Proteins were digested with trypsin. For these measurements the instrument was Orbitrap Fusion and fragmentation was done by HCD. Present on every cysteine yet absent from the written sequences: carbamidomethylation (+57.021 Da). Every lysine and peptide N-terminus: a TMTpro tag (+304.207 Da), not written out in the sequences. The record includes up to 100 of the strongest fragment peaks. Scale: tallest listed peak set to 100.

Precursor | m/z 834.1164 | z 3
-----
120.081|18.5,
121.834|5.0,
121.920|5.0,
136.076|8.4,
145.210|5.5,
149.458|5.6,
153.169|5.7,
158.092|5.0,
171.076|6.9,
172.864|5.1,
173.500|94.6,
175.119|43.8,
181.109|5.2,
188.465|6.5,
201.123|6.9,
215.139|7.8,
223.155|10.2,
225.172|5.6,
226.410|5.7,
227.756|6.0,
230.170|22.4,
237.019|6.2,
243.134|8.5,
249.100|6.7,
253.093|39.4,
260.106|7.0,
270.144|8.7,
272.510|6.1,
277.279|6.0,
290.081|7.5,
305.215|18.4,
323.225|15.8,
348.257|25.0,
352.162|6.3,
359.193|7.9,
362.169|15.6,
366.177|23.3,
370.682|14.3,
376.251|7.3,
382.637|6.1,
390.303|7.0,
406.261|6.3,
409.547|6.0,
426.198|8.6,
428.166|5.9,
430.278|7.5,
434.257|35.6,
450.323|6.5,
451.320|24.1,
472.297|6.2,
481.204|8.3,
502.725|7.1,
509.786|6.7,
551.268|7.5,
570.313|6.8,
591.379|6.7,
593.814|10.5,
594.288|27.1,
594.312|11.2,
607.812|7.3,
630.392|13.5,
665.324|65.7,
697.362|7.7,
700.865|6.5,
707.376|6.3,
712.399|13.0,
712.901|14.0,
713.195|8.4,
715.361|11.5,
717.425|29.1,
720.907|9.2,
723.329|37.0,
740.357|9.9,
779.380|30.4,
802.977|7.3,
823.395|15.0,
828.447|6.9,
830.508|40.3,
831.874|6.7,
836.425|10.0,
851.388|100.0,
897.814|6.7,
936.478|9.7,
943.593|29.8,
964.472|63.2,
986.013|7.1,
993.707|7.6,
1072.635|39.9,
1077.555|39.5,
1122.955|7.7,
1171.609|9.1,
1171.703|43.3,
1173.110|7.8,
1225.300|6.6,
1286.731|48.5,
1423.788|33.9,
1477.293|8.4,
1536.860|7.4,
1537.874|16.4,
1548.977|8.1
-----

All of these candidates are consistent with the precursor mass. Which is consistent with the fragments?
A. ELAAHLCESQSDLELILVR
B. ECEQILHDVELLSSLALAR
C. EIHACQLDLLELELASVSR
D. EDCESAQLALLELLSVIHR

ECEQILHDVELLSSLALAR, labeled B.

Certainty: 99%
Peak annotations: y1-NH3 at 158.092 | y1 at 175.119 | internal LS at 201.123 | internal EL-CO at 215.139 | internal EL at 243.134 | internal HD at 253.093 | internal CE at 290.081 | whole tag at 305.215 | internal HDV at 352.162 | internal SSLA at 359.193 | internal LHD at 366.177 | a1 at 406.261 | y4 at 430.278 | b1 at 434.257 | y9++ at 472.297 | internal HDVE at 481.204 | b2 at 594.288 | b7++ at 607.812 | y6 at 630.392 | b8++ at 665.324 | y13++ at 712.399 | y13++ iso1 at 712.901 | y7 at 717.425 | b3 at 723.329 | b10++ at 779.380 | a4 at 823.395 | p-NH3+++ at 828.447 | y8 at 830.508 | b4 at 851.388 | a5 at 936.478 | y9 at 943.593 | b5 at 964.472 | y10 at 1072.635 | b6 at 1077.555 | y11 at 1171.703 | y12 at 1286.731 | y13 at 1423.788 | y14 at 1536.860